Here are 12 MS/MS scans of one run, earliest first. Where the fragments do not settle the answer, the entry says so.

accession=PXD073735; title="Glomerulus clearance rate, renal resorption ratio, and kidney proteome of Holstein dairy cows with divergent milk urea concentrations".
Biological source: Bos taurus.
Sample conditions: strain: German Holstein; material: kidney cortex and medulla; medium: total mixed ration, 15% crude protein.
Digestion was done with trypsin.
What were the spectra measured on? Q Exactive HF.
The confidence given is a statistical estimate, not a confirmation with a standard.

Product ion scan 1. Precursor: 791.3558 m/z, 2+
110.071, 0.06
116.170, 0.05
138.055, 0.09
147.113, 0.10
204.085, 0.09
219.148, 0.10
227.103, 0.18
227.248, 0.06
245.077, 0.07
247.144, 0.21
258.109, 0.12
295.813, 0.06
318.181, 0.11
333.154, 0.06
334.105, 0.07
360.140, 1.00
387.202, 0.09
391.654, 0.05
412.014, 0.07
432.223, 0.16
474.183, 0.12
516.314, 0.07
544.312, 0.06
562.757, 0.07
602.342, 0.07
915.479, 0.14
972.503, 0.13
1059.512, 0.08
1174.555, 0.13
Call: STSMDSGPSESPASLK isolated at M+1
P(correct): 90%
Also possible: -
Elemental formula: C63H105N17O28S
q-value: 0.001
Protein: Intersectin-1 (ITSN1, A0A3Q1LQU1)
Neutral mass: 1580.697 Da (M+1 peak)
Residues whose order the peaks leave open: S1-M4, P8-E10, S11-L15
Matched peaks:
110.071, 0.06 [none]
116.170, 0.05 [none]
138.055, 0.09 [none]
147.113, 0.10 [y1]
204.085, 0.09 [none]
219.148, 0.10 [none]
227.103, 0.18 [none]
227.248, 0.06 [none]
245.077, 0.07 [none]
247.144, 0.21 [none]
258.109, 0.12 [b3-H2O]
295.813, 0.06 [none]
318.181, 0.11 [none]
333.154, 0.06 [none]
334.105, 0.07 [SMD internal]
360.140, 1.00 [none]
387.202, 0.09 [none]
391.654, 0.05 [none]
412.014, 0.07 [none]
432.223, 0.16 [none]
474.183, 0.12 [none]
516.314, 0.07 [none]
544.312, 0.06 [none]
562.757, 0.07 [none]
602.342, 0.07 [y6]
915.479, 0.14 [y9]
972.503, 0.13 [y10]
1059.512, 0.08 [y11]
1174.555, 0.13 [y12]

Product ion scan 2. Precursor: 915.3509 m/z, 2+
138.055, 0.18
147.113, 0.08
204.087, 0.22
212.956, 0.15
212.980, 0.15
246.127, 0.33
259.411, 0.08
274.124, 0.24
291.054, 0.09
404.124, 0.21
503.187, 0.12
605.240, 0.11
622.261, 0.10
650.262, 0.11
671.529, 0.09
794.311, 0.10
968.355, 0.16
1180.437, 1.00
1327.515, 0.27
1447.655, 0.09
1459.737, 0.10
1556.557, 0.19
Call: VC[Propionamide]NN[Deamidated]FPDC[Propionamide]SDNSDEK
P(correct): 45%
Also possible: VC[Propionamide]N[Deamidated]NFPDC[Propionamide]SDNSDEK (confidence 45%)
Protein: Low-density lipoprotein receptor-related protein 2 (LRP2, F1N6H1)
Neutral mass: 1828.687 Da
Matched peaks (first sequence):
138.055, 0.18 [none]
147.113, 0.08 [y1]
204.087, 0.22 [none]
212.956, 0.15 [none]
212.980, 0.15 [none]
246.127, 0.33 [a2]
259.411, 0.08 [none]
274.124, 0.24 [b2]
291.054, 0.09 [none]
404.124, 0.21 [C[Propionamide]NN[Deamidated] internal]
503.187, 0.12 [b4]
605.240, 0.11 [none]
622.261, 0.10 [a5]
650.262, 0.11 [b5]
671.529, 0.09 [none]
794.311, 0.10 [y7]
968.355, 0.16 [y8]
1180.437, 1.00 [y10]
1327.515, 0.27 [y11]
1447.655, 0.09 [none]
1459.737, 0.10 [none]
1556.557, 0.19 [y13]

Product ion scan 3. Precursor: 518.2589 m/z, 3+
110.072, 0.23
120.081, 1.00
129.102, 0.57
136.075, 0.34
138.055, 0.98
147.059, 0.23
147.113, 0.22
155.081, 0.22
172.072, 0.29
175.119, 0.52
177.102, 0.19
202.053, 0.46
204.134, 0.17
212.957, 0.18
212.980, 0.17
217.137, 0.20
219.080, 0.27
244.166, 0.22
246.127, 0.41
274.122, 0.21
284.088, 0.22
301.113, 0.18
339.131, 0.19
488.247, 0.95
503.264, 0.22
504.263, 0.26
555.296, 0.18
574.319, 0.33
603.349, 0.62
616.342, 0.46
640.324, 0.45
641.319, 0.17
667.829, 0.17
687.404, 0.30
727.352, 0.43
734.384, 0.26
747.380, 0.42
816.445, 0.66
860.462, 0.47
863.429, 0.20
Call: VC[Propionamide]GNTFLMKPSER
P(correct): 99%
Also possible: -
Elemental formula: C66H109N19O20S2
Precursor mass error: +0.7 ppm
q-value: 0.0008
Protein: Methylmalonate-semialdehyde/malonate-semialdehyde dehydrogenase [acylating], mitochondrial (ALDH6A1, Q07536)
Neutral mass: 1551.755 Da
Residues whose order the peaks leave open: G3-T5, P10-E12
Matched peaks:
110.072, 0.23 [none]
120.081, 1.00 [imm. F]
129.102, 0.57 [none]
136.075, 0.34 [none]
138.055, 0.98 [none]
147.059, 0.23 [none]
147.113, 0.22 [none]
155.081, 0.22 [none]
172.072, 0.29 [none]
175.119, 0.52 [y1]
177.102, 0.19 [none]
202.053, 0.46 [none]
204.134, 0.17 [none]
212.957, 0.18 [none]
212.980, 0.17 [none]
217.137, 0.20 [none]
219.080, 0.27 [none]
244.166, 0.22 [none]
246.127, 0.41 [a2]
274.122, 0.21 [b2]
284.088, 0.22 [none]
301.113, 0.18 [none]
339.131, 0.19 [none]
488.247, 0.95 [y4]
503.264, 0.22 [none]
504.263, 0.26 [y8^2+]
555.296, 0.18 [none]
574.319, 0.33 [none]
603.349, 0.62 [none]
616.342, 0.46 [y5]
640.324, 0.45 [y11^2+]
641.319, 0.17 [none]
667.829, 0.17 [none]
687.404, 0.30 [none]
727.352, 0.43 [y12^2+]
734.384, 0.26 [none]
747.380, 0.42 [y6]
816.445, 0.66 [none]
860.462, 0.47 [y7]
863.429, 0.20 [none]

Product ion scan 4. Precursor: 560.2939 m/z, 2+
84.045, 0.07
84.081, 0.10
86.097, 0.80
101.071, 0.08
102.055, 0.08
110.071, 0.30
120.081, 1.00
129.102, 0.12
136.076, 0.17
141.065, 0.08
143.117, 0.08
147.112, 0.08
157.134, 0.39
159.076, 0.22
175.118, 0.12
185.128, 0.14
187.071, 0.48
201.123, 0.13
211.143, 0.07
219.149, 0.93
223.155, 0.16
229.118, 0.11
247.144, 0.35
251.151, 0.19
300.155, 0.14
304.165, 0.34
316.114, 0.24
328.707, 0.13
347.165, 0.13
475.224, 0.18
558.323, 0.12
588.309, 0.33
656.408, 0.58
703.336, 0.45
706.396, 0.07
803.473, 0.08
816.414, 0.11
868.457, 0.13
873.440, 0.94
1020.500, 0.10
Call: VFGLDIQGRD
P(correct): 99%
Also possible: -
Elemental formula: C49H78N14O16
Precursor mass error: +1.1 ppm
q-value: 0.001
Protein: Mitochondrial amidoxime reducing component 2 (MTARC2, Q1LZH1)
Neutral mass: 1118.573 Da
Residues whose order the peaks leave open: G8-D10
Matched peaks:
84.045, 0.07 [imm. Q-NH3]
84.081, 0.10 [none]
86.097, 0.80 [imm. L/I]
101.071, 0.08 [imm. Q]
102.055, 0.08 [none]
110.071, 0.30 [none]
120.081, 1.00 [imm. F]
129.102, 0.12 [none]
136.076, 0.17 [none]
141.065, 0.08 [none]
143.117, 0.08 [none]
147.112, 0.08 [none]
157.134, 0.39 [none]
159.076, 0.22 [none]
175.118, 0.12 [none]
185.128, 0.14 [none]
187.071, 0.48 [none]
201.123, 0.13 [LD-CO internal]
211.143, 0.07 [none]
219.149, 0.93 [a2]
223.155, 0.16 [none]
229.118, 0.11 [LD internal]
247.144, 0.35 [b2]
251.151, 0.19 [none]
300.155, 0.14 [none]
304.165, 0.34 [b3]
316.114, 0.24 [none]
328.707, 0.13 [none]
347.165, 0.13 [y3]
475.224, 0.18 [y4]
558.323, 0.12 [none]
588.309, 0.33 [y5]
656.408, 0.58 [none]
703.336, 0.45 [y6]
706.396, 0.07 [none]
803.473, 0.08 [none]
816.414, 0.11 [y7]
868.457, 0.13 [none]
873.440, 0.94 [y8]
1020.500, 0.10 [y9]

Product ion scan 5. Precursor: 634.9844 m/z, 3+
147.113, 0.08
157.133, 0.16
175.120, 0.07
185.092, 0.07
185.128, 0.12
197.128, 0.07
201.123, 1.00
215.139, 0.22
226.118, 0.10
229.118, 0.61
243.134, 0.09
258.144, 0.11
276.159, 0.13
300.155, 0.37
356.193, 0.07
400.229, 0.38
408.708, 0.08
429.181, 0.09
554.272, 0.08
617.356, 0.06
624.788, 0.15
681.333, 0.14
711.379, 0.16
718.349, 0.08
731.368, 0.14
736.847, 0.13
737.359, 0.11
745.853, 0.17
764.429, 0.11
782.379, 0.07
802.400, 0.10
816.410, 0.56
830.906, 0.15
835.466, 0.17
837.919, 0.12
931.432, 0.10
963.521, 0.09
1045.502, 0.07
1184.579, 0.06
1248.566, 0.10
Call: DLAIQ[Deamidated]LGM[Oxidation]LDPAEKDEK
P(correct): 99%
Also possible: -
Elemental formula: C81H135N19O31S
Precursor mass error: +1.1 ppm
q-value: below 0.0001
Neutral mass: 1901.931 Da
Residues whose order the peaks leave open: D1-L2, G7-L9, A12-D15
Matched peaks:
147.113, 0.08 [y1]
157.133, 0.16 [LA-CO internal]
175.120, 0.07 [none]
185.092, 0.07 [none]
185.128, 0.12 [LA internal]
197.128, 0.07 [none]
201.123, 1.00 [a2]
215.139, 0.22 [IQ[Deamidated]-CO internal]
226.118, 0.10 [none]
229.118, 0.61 [b2]
243.134, 0.09 [IQ[Deamidated] internal]
258.144, 0.11 [y2-H2O]
276.159, 0.13 [y2]
300.155, 0.37 [b3]
356.193, 0.07 [none]
400.229, 0.38 [none]
408.708, 0.08 [y7^2+]
429.181, 0.09 [none]
554.272, 0.08 [none]
617.356, 0.06 [none]
624.788, 0.15 [y11^2+]
681.333, 0.14 [y12^2+]
711.379, 0.16 [none]
718.349, 0.08 [none]
731.368, 0.14 [none]
736.847, 0.13 [y13-H2O^2+]
737.359, 0.11 [none]
745.853, 0.17 [y13^2+]
764.429, 0.11 [none]
782.379, 0.07 [none]
802.400, 0.10 [y14^2+]
816.410, 0.56 [y7]
830.906, 0.15 [none]
835.466, 0.17 [none]
837.919, 0.12 [y15^2+]
931.432, 0.10 [y8]
963.521, 0.09 [none]
1045.502, 0.07 [none]
1184.579, 0.06 [b11]
1248.566, 0.10 [y11]

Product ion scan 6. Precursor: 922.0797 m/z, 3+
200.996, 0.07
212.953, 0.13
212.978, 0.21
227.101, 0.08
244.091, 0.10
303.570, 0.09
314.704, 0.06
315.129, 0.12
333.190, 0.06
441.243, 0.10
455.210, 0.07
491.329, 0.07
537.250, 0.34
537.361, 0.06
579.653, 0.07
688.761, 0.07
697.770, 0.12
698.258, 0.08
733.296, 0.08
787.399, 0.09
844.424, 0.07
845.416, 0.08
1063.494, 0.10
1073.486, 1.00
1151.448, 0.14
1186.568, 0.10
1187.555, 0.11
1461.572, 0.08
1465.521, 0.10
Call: FPTLEHC[Trioxidation]C[Propionamide]TGGEALLPEEQEQWK
P(correct): 35%
Also possible: -
Neutral mass: 2763.217 Da
Matched peaks:
200.996, 0.07 [none]
212.953, 0.13 [none]
212.978, 0.21 [none]
227.101, 0.08 [PE internal]
244.091, 0.10 [GGE internal]
303.570, 0.09 [none]
314.704, 0.06 [none]
315.129, 0.12 [GGEA internal]
333.190, 0.06 [y2]
441.243, 0.10 [b4-H2O]
455.210, 0.07 [none]
491.329, 0.07 [none]
537.250, 0.34 [y8^2+]
537.361, 0.06 [none]
579.653, 0.07 [none]
688.761, 0.07 [b12-H2O^2+]
697.770, 0.12 [b12^2+]
698.258, 0.08 [none]
733.296, 0.08 [b13^2+]
787.399, 0.09 [none]
844.424, 0.07 [none]
845.416, 0.08 [none]
1063.494, 0.10 [none]
1073.486, 1.00 [y8]
1151.448, 0.14 [b9]
1186.568, 0.10 [y9]
1187.555, 0.11 [none]
1461.572, 0.08 [none]
1465.521, 0.10 [none]

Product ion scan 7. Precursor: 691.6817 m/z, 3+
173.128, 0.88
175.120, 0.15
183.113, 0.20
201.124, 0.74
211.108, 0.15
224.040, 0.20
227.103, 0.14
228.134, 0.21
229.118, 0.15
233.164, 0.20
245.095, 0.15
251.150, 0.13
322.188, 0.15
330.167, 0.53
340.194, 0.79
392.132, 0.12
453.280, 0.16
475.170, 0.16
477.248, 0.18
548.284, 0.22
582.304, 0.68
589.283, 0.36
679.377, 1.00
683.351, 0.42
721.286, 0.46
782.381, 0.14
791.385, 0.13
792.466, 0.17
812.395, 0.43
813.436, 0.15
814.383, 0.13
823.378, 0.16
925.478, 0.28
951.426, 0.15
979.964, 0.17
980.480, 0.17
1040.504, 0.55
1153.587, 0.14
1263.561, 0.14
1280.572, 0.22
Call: TVEVPM[Oxidation]MSIGDLVTPYFR isolated at M+2
P(correct): 45%
Also possible: TVEVPMM[Oxidation]SIGDLVTPYFR isolated at M+2 (confidence 40%)
Protein: Serpin A3-8 (SERPINA3-8, A6QPQ2)
Neutral mass: 2072.023 Da (M+2 peak)
Matched peaks (first sequence):
173.128, 0.88 [a2]
175.120, 0.15 [y1]
183.113, 0.20 [b2-H2O]
201.124, 0.74 [b2]
211.108, 0.15 [none]
224.040, 0.20 [none]
227.103, 0.14 [none]
228.134, 0.21 [none]
229.118, 0.15 [none]
233.164, 0.20 [none]
245.095, 0.15 [none]
251.150, 0.13 [none]
322.188, 0.15 [y2]
330.167, 0.53 [b3]
340.194, 0.79 [none]
392.132, 0.12 [none]
453.280, 0.16 [none]
475.170, 0.16 [none]
477.248, 0.18 [none]
548.284, 0.22 [none]
582.304, 0.68 [y4]
589.283, 0.36 [none]
679.377, 1.00 [none]
683.351, 0.42 [y5]
721.286, 0.46 [none]
782.381, 0.14 [none]
791.385, 0.13 [none]
792.466, 0.17 [none]
812.395, 0.43 [none]
813.436, 0.15 [none]
814.383, 0.13 [none]
823.378, 0.16 [none]
925.478, 0.28 [none]
951.426, 0.15 [none]
979.964, 0.17 [none]
980.480, 0.17 [none]
1040.504, 0.55 [none]
1153.587, 0.14 [none]
1263.561, 0.14 [none]
1280.572, 0.22 [none]

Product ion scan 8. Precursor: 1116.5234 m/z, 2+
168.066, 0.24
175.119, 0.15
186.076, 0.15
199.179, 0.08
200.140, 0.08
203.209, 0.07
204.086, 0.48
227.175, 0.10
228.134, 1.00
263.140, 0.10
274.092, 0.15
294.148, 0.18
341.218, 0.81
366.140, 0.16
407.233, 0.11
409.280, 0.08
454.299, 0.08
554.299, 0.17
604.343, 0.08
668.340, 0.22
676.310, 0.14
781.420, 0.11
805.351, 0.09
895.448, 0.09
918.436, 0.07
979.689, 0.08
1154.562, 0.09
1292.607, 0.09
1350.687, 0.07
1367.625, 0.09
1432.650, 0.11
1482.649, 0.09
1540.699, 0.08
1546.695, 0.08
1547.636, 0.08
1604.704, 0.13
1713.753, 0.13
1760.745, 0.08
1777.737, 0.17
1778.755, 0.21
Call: unknown
Neutral mass: 2231.032 Da

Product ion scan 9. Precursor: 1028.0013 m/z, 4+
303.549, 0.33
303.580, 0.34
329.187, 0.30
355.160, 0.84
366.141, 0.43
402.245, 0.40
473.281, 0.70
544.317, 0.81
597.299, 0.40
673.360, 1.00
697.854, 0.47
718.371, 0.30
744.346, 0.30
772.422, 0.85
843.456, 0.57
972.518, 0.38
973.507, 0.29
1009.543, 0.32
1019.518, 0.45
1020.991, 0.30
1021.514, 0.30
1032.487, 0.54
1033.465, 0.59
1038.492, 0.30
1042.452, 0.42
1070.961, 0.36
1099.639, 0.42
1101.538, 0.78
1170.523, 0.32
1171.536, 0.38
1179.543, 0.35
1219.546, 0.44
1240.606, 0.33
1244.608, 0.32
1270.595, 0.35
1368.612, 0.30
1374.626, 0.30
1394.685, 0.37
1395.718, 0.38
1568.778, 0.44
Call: SHPLDPINTEDFEQEC[Propionamide]GVGVVVTPEQIEEAVEAAINR isolated at M+3
P(correct): 85%
Also possible: -
Elemental formula: C176H277N47O64S
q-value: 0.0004
Protein: Glutamine--tRNA ligase (QARS1, Q3MHH4)
Neutral mass: 4107.976 Da (M+3 peak)
Residues whose order the peaks leave open: S1-D11, F12-T23, P24-I27, I35-R37
Matched peaks:
303.549, 0.33 [none]
303.580, 0.34 [none]
329.187, 0.30 [none]
355.160, 0.84 [PEQ internal]
366.141, 0.43 [none]
402.245, 0.40 [y3]
473.281, 0.70 [y4]
544.317, 0.81 [y5]
597.299, 0.40 [none]
673.360, 1.00 [y6]
697.854, 0.47 [none]
718.371, 0.30 [none]
744.346, 0.30 [none]
772.422, 0.85 [y7]
843.456, 0.57 [y8]
972.518, 0.38 [y9]
973.507, 0.29 [none]
1009.543, 0.32 [none]
1019.518, 0.45 [none]
1020.991, 0.30 [none]
1021.514, 0.30 [none]
1032.487, 0.54 [none]
1033.465, 0.59 [none]
1038.492, 0.30 [none]
1042.452, 0.42 [none]
1070.961, 0.36 [none]
1099.639, 0.42 [none]
1101.538, 0.78 [y10]
1170.523, 0.32 [none]
1171.536, 0.38 [none]
1179.543, 0.35 [none]
1219.546, 0.44 [b11]
1240.606, 0.33 [none]
1244.608, 0.32 [none]
1270.595, 0.35 [none]
1368.612, 0.30 [none]
1374.626, 0.30 [none]
1394.685, 0.37 [none]
1395.718, 0.38 [none]
1568.778, 0.44 [y14]

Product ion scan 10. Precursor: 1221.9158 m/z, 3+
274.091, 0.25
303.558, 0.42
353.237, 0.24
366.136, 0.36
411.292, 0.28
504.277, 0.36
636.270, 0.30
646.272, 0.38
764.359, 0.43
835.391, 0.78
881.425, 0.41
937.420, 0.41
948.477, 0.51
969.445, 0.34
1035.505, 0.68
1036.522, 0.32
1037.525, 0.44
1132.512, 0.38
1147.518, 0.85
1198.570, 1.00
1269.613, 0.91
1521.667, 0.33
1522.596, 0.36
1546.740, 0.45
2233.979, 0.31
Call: MGELGLMAMNVPEELSGAGLDYLAYSIAMEEISR isolated at M+3
P(correct): 60%
Also possible: -
Neutral mass: 3662.726 Da (M+3 peak)
Matched peaks:
274.091, 0.25 [none]
303.558, 0.42 [none]
353.237, 0.24 [none]
366.136, 0.36 [none]
411.292, 0.28 [none]
504.277, 0.36 [y4]
636.270, 0.30 [none]
646.272, 0.38 [none]
764.359, 0.43 [y6]
835.391, 0.78 [y7]
881.425, 0.41 [none]
937.420, 0.41 [none]
948.477, 0.51 [y8]
969.445, 0.34 [none]
1035.505, 0.68 [y9]
1036.522, 0.32 [none]
1037.525, 0.44 [none]
1132.512, 0.38 [none]
1147.518, 0.85 [b11]
1198.570, 1.00 [y10]
1269.613, 0.91 [y11]
1521.667, 0.33 [none]
1522.596, 0.36 [none]
1546.740, 0.45 [none]
2233.979, 0.31 [none]

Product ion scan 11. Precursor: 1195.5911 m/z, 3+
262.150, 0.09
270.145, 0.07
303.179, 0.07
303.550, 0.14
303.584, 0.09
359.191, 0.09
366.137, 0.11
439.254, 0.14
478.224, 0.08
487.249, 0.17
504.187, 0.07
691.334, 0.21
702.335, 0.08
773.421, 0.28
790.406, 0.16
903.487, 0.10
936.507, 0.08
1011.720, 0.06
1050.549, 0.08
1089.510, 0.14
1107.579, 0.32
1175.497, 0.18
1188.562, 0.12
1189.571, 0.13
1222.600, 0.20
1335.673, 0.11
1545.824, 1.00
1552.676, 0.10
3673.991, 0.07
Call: SSLAQPQM[Oxidation]MVVSDVGDMFVPLLDGFLVNVSESR isolated at M+1
P(correct): 45%
Also possible: SSLAQPQMM[Oxidation]VVSDVGDMFVPLLDGFLVNVSESR isolated at M+1 (confidence 40%)
Protein: SEC24 homolog C, COPII coat complex component (SEC24C, E1BIU0)
Neutral mass: 3583.751 Da (M+1 peak)
Matched peaks (first sequence):
262.150, 0.09 [y2]
270.145, 0.07 [b3-H2O]
303.179, 0.07 [none]
303.550, 0.14 [none]
303.584, 0.09 [none]
359.191, 0.09 [b4]
366.137, 0.11 [none]
439.254, 0.14 [PLLD internal]
478.224, 0.08 [y4]
487.249, 0.17 [b5]
504.187, 0.07 [none]
691.334, 0.21 [y6]
702.335, 0.08 [none]
773.421, 0.28 [y14^2+]
790.406, 0.16 [y7]
903.487, 0.10 [y8]
936.507, 0.08 [none]
1011.720, 0.06 [none]
1050.549, 0.08 [y9]
1089.510, 0.14 [b10]
1107.579, 0.32 [y10]
1175.497, 0.18 [none]
1188.562, 0.12 [b11]
1189.571, 0.13 [prec-NH3^3+]
1222.600, 0.20 [y11]
1335.673, 0.11 [y12]
1545.824, 1.00 [y14]
1552.676, 0.10 [none]
3673.991, 0.07 [none]

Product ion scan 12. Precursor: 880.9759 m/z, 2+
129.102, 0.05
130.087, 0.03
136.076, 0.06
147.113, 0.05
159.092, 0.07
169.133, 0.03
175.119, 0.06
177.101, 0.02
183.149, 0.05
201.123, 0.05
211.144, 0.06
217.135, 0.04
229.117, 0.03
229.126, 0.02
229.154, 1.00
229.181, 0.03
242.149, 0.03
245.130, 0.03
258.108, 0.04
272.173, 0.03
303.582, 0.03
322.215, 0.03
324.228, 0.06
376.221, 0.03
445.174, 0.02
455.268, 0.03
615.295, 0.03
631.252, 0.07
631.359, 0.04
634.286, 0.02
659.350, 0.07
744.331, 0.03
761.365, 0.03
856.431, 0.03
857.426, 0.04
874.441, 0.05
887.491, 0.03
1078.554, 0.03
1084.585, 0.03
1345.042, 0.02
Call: QEFGWILPLLMGFPL
P(correct): 90%
Also possible: -
Elemental formula: C88H129N17O19S
Precursor mass error: +0.1 ppm
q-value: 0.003
Protein: Carboxylic ester hydrolase (BREH1, Q5MYB8)
Neutral mass: 1759.937 Da
Residues whose order the peaks leave open: Q1-E2, F3-I6, P8-L9, L10-G12, P14-L15
Matched peaks:
129.102, 0.05 [none]
130.087, 0.03 [none]
136.076, 0.06 [none]
147.113, 0.05 [none]
159.092, 0.07 [imm. W]
169.133, 0.03 [none]
175.119, 0.06 [none]
177.101, 0.02 [none]
183.149, 0.05 [none]
201.123, 0.05 [none]
211.144, 0.06 [y2-H2O]
217.135, 0.04 [LM-CO internal]
229.117, 0.03 [none]
229.126, 0.02 [none]
229.154, 1.00 [y2]
229.181, 0.03 [none]
242.149, 0.03 [none]
245.130, 0.03 [LM internal]
258.108, 0.04 [b2]
272.173, 0.03 [none]
303.582, 0.03 [none]
322.215, 0.03 [none]
324.228, 0.06 [ILP internal]
376.221, 0.03 [y3]
445.174, 0.02 [b4-NH3]
455.268, 0.03 [PLLM internal]
615.295, 0.03 [none]
631.252, 0.07 [b5-NH3]
631.359, 0.04 [none]
634.286, 0.02 [none]
659.350, 0.07 [none]
744.331, 0.03 [b6-NH3]
761.365, 0.03 [b6]
856.431, 0.03 [b7-H2O]
857.426, 0.04 [b7-NH3]
874.441, 0.05 [b7]
887.491, 0.03 [y8]
1078.554, 0.03 [none]
1084.585, 0.03 [b9]
1345.042, 0.02 [none]